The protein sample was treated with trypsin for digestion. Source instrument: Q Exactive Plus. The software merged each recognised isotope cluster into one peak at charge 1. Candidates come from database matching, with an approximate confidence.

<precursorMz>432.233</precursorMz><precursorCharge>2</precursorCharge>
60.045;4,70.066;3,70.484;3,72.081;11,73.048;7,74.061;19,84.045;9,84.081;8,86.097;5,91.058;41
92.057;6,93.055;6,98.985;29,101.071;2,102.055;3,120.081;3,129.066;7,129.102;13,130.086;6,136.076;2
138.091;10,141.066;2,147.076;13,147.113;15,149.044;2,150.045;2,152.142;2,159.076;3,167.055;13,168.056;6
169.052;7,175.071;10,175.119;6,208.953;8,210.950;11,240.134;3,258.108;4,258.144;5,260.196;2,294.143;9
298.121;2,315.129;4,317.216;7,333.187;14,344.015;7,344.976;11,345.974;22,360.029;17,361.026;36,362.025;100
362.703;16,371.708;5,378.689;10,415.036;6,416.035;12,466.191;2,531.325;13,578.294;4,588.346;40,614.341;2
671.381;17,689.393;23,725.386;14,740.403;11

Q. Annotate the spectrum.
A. 175.119 y1, 333.187 y3, 531.325 y5, 588.346 y6, 689.393 y7, 175.071 b2, 671.381 y7-18, 258.108 b3-18, 315.129 b4-18, 60.045 a1, 147.076 a2, 240.134 internal-TGV-18, 258.144 internal-TGV, 72.081 Imm-V, 74.061 Imm-T

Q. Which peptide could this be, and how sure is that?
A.
  SSTGVVSAR: 99%

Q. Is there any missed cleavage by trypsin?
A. Zero missed sites.